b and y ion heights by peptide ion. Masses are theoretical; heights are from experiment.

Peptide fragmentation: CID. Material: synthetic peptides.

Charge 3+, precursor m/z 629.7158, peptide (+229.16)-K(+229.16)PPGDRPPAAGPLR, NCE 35
221.6423 | 2 = y(4)++
294.2177 | 7 = b(1)++
341.2057 | 2 = y(7)++
342.7441 | 1 = b(2)++
385.2558 | 2 = y(3)
389.7321 | 7 = y(8)++
419.7812 | 2 = b(4)++
442.2773 | 4 = y(4)
467.7827 | 86 = y(9)++
477.2946 | 64 = b(5)++
513.3143 | 3 = y(5)
525.2961 | 8 = y(10)++
553.8069 | 2 = y(11)++
555.3452 | 47 = b(6)++
584.3515 | 46 = y(6)
587.4281 | 70 = b(1)
602.3333 | 12 = y(12)++
603.8716 | 12 = b(7)++
650.8597 | 65 = y(13)++
652.3979 | 11 = b(8)++
681.4042 | 8 = y(7)
684.4809 | 2 = b(2)
687.9165 | 3 = b(9)++
723.4351 | 7 = b(10)++
751.9458 | 17 = b(11)++
778.4570 | 100 = y(8)
781.5336 | 1 = b(3)
800.4722 | 11 = b(12)++
838.5551 | 2 = b(4)
857.0142 | 42 = b(13)++
934.5581 | 7 = y(9)
953.5820 | 29 = b(5)
1109.6831 | 2 = b(6)
1300.7120 | 1 = y(13)

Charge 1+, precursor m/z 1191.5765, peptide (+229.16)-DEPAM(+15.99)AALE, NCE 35
345.1971 | 7 = b(1)
474.2397 | 34 = b(2)
571.2925 | 10 = b(3)
642.3297 | 23 = b(4)
718.3440 | 12 = y(7)
789.3651 | 24 = b(5)
847.3866 | 5 = y(8)
860.4022 | 33 = b(6)
931.4393 | 65 = b(7)
1044.5233 | 100 = b(8)

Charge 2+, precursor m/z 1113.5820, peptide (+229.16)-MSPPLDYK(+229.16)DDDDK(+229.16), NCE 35
361.2107 | 8 = b(1)
376.2757 | 41 = y(1)
448.2427 | 23 = b(2)
491.3027 | 26 = y(2)
545.2955 | 2 = b(3)
606.3297 | 25 = y(3)
678.8560 | 22 = y(7)++
695.8939 | 2 = b(8)++
721.3566 | 38 = y(4)
753.4073 | 14 = b(9)++
755.4323 | 9 = b(5)
810.9208 | 21 = b(10)++
836.3835 | 6 = y(5)
841.4379 | 5 = y(10)++
868.4343 | 36 = b(11)++
870.4592 | 100 = b(6)
889.9643 | 67 = y(11)++
925.9478 | 66 = b(12)++
933.4803 | 33 = y(12)++
1033.5226 | 5 = b(7)
1193.6414 | 6 = y(6)
1356.7047 | 97 = y(7)
1390.7805 | 6 = b(8)
1471.7317 | 6 = y(8)
1505.8074 | 39 = b(9)
1620.8344 | 35 = b(10)
1681.8685 | 4 = y(10)
1735.8613 | 29 = b(11)
1778.9213 | 24 = y(11)
1850.8883 | 34 = b(12)
1865.9532 | 9 = y(12)

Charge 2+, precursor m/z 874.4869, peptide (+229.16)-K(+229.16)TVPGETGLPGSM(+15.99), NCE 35
407.1595 | 52 = y(4)
520.2436 | 2 = y(5)
535.8342 | 3 = b(6)++
586.3580 | 3 = b(7)++
587.4281 | 3 = b(1)
614.8687 | 19 = b(8)++
671.4108 | 53 = b(9)++
678.3127 | 2 = y(7)
688.4758 | 4 = b(2)
719.9371 | 4 = b(10)++
748.4479 | 9 = b(11)++
787.5442 | 31 = b(3)
791.9639 | 19 = b(12)++
941.6184 | 1 = b(5)
961.4295 | 17 = y(10)
1070.6610 | 10 = b(6)
1171.7087 | 6 = b(7)
1228.7301 | 6 = b(8)
1341.8142 | 100 = b(9)

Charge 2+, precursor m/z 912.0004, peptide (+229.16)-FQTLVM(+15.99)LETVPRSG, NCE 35
377.2386 | 10 = b(1)
416.2252 | 25 = y(4)
505.2972 | 13 = b(2)
515.2936 | 8 = y(5)
606.3448 | 16 = b(3)
609.3315 | 2 = y(11)++
616.3413 | 38 = y(6)
659.8554 | 5 = y(12)++
719.4290 | 26 = b(4)
723.8847 | 2 = y(13)++
745.3839 | 11 = y(7)
818.4974 | 100 = b(5)
830.9683 | 10 = b(12)++
858.4680 | 30 = y(8)
874.4843 | 30 = b(13)++
965.5328 | 10 = b(6)
1005.5034 | 8 = y(9)
1078.6168 | 6 = b(7)
1104.5718 | 12 = y(10)
1207.6594 | 18 = b(8)
1217.6559 | 7 = y(11)
1308.7070 | 6 = b(9)
1318.7035 | 9 = y(12)
1407.7755 | 5 = b(10)
1446.7621 | 8 = y(13)

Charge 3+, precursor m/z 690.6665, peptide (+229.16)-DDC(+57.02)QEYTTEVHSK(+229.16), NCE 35
300.6870 | 23 = y(3)++
345.1971 | 3 = b(1)
376.2757 | 24 = y(1)
460.2241 | 14 = b(2)
463.3078 | 82 = y(2)
465.2663 | 7 = y(6)++
597.3218 | 7 = y(8)++
600.3667 | 100 = y(3)
620.2548 | 6 = b(3)
661.8431 | 2 = y(9)++
699.4351 | 20 = y(4)
748.3133 | 11 = b(4)
805.8878 | 14 = y(11)++
828.4777 | 10 = y(5)
877.3559 | 52 = b(5)
929.5254 | 9 = y(6)
1030.5730 | 5 = y(7)
1040.4192 | 20 = b(6)
1141.4669 | 11 = b(7)
1193.6364 | 1 = y(8)
1242.5146 | 3 = b(8)
1371.5573 | 15 = b(9)
1470.6256 | 20 = b(10)

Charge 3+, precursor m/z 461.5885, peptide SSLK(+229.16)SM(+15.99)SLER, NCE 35
175.0713 | 17 = b(2)
252.6425 | 2 = y(4)++
288.1554 | 5 = b(3)
304.1616 | 9 = y(2)
323.2103 | 46 = b(4)++
326.1602 | 4 = y(5)++
366.7263 | 8 = b(5)++
369.6762 | 23 = y(6)++
417.2456 | 20 = y(3)
440.2440 | 100 = b(6)++
483.7600 | 8 = b(7)++
504.2776 | 79 = y(4)
540.3021 | 10 = b(8)++
548.3051 | 81 = y(7)++
604.8234 | 53 = b(9)++
645.4133 | 14 = b(4)
648.3632 | 2 = y(9)++
651.3130 | 17 = y(5)
732.4453 | 2 = b(5)
738.3451 | 42 = y(6)

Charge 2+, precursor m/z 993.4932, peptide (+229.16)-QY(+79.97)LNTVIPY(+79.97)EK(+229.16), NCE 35
358.2288 | 2 = b(1)
376.2757 | 6 = y(1)
505.3183 | 2 = y(2)
601.2584 | 2 = b(2)
714.3425 | 4 = b(3)
748.3480 | 3 = y(3)
828.3854 | 7 = b(4)
845.4008 | 100 = y(4)
929.4331 | 6 = b(5)
958.4848 | 33 = y(5)
1028.5016 | 9 = b(6)
1057.5532 | 4 = y(6)
1141.5856 | 80 = b(7)
1158.6010 | 3 = y(7)
1272.6438 | 2 = y(8)
1385.7279 | 1 = y(9)
1481.6680 | 1 = b(9)
1610.7106 | 3 = b(10)

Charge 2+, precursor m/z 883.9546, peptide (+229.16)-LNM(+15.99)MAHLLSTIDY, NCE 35
343.2543 | 3 = b(1)
457.2972 | 3 = b(2)
472.2382 | 20 = b(6)++
511.2399 | 2 = y(4)
516.7717 | 1 = y(9)++
528.7802 | 31 = b(7)++
585.3223 | 44 = b(8)++
598.2719 | 2 = y(5)
628.8383 | 25 = b(9)++
655.8096 | 2 = y(11)++
679.3621 | 6 = b(10)++
711.3560 | 5 = y(6)
712.8311 | 4 = y(12)++
735.3731 | 10 = b(4)
793.4176 | 100 = b(12)++
806.4102 | 12 = b(5)
824.4400 | 3 = y(7)
943.4691 | 14 = b(6)
961.4989 | 3 = y(8)
1032.5360 | 1 = y(9)
1056.5532 | 14 = b(7)
1169.6372 | 11 = b(8)
1256.6693 | 1 = b(9)
1424.6549 | 4 = y(12)